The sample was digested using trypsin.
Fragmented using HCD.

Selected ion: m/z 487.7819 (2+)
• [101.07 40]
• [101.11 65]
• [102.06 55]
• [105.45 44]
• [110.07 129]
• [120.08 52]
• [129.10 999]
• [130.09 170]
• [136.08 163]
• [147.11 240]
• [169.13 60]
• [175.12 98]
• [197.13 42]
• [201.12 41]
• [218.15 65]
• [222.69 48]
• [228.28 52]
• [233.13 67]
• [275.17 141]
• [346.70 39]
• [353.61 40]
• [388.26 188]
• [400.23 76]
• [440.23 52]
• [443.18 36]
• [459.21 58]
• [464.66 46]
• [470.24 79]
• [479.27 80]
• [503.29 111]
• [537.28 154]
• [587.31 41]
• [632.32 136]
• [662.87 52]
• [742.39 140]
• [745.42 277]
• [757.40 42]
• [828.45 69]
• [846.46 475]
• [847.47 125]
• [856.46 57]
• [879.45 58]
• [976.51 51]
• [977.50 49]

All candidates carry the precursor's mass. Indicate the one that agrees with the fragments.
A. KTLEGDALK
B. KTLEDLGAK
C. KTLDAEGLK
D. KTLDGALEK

Option B: KTLEDLGAK.

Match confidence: confident, 99%
Fragment assignments: 101.11 (a1+); 102.06 (immonium E); 129.10 (y1-H2O+); 130.09 (y1-NH3+); 147.11 (y1+); 201.12 (y2-NH3+); 218.15 (y2+); 275.17 (y3+); 388.26 (y4+); 459.21 (int. TLED); 479.27 (p-NH3++); 503.29 (y5+); 587.31 (b5+); 632.32 (y6+); 745.42 (y7+); 757.40 (b7+); 828.45 (b8+); 846.46 (y8+)